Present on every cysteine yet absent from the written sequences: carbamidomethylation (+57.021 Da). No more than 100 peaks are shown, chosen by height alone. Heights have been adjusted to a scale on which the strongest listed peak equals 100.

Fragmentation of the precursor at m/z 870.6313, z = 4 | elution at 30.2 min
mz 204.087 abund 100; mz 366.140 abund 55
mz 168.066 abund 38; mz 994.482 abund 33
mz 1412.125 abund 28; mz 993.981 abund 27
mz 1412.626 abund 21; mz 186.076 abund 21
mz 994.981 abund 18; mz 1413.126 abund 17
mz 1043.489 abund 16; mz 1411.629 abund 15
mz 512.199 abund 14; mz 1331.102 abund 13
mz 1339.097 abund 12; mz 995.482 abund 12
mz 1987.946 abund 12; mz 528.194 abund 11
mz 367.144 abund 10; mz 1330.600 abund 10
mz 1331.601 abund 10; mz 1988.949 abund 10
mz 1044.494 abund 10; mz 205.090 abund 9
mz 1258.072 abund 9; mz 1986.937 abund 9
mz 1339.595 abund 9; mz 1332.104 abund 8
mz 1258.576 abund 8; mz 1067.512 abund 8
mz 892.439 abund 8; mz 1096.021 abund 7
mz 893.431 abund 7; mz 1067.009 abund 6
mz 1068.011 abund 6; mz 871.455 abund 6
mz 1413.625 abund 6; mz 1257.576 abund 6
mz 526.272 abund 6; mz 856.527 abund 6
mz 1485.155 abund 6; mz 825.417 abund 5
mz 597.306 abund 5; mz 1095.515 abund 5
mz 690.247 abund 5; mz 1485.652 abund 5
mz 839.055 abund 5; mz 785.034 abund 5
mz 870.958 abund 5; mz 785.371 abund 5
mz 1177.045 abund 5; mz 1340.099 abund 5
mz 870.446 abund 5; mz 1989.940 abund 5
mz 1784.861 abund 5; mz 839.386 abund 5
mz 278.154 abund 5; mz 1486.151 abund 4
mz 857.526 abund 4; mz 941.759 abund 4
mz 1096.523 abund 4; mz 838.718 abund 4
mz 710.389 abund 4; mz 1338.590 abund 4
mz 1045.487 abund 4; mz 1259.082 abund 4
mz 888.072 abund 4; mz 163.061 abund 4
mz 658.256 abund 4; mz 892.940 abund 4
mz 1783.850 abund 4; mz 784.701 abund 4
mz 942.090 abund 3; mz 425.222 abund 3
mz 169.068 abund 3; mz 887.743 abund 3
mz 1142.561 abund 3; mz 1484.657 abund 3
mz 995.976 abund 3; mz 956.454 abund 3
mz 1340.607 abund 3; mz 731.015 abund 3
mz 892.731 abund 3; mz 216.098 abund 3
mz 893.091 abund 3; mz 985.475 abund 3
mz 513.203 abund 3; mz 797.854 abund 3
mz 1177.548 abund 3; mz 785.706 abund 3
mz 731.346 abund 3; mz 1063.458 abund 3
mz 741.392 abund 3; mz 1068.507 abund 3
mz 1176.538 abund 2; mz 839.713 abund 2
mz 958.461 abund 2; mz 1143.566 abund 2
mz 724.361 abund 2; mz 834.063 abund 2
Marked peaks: 278.154 y2, 425.222 y3, 526.272 y4, 597.306 y5, 710.389 y6, 825.417 y7, 956.454 y8, 1043.489 y9, 1142.561 y10, 741.392 b7, 724.361 b7-NH3, 168.066 HexNAc-2H2O, 186.076 HexNAc-H2O, 204.087 HexNAc, 366.140 HexHexNAc, 512.199 HexHexNAcFuc, 528.194 Hex2HexNAc, 784.701 Y3+++, 838.718 Y4+++, 892.439 Y0++, 892.731 Y5+++, 993.981 Y1++, 1067.009 Y1+Fuc++, 1095.515 Y2++, 1176.538 Y3++, 1257.576 Y4++, 1338.590 Y5++, 1783.850 Y0, 1986.937 Y1, 216.098 int SQ, 169.068 HexNAc-2H2O 13C, 205.090 HexNAc 13C, 367.144 HexHexNAc 13C, 513.203 HexHexNAcFuc 13C, 785.034 Y3+++ 13C, 785.371 Y3+++ 13C2, 785.706 Y3+++ 13C3, 839.055 Y4+++ 13C, 839.386 Y4+++ 13C2, 839.713 Y4+++ 13C3, 892.940 Y0++ 13C, 994.482 Y1++ 13C, 994.981 Y1++ 13C2, 995.482 Y1++ 13C3, 1044.494 y9 13C, 1067.512 Y1+Fuc++ 13C, 1068.011 Y1+Fuc++ 13C2, 1068.507 Y1+Fuc++ 13C3, 1096.021 Y2++ 13C, 1096.523 Y2++ 13C2, 1143.566 y10 13C, 1177.045 Y3++ 13C, 1177.548 Y3++ 13C2, 1258.072 Y4++ 13C, 1258.576 Y4++ 13C2, 1259.082 Y4++ 13C3, 1339.097 Y5++ 13C, 1339.595 Y5++ 13C2, 1340.099 Y5++ 13C3, 1784.861 Y0 13C, 1987.946 Y1 13C, 1988.949 Y1 13C2, 1989.940 Y1 13C3
Ranking:
1. ALSQQNVSMDLATFMK with an N-glycan of about 1696 Da, composition not settled (prob. 0.90)

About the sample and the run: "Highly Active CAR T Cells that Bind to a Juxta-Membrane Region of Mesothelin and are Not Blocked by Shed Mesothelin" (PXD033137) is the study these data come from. Derived from Homo sapiens. Experimental condition: extract: anti-MSLN affinity-purified shed MSLN, trypsin digest; fraction: fraction 5. Digestion protease: trypsin. Spectra from Orbitrap Fusion.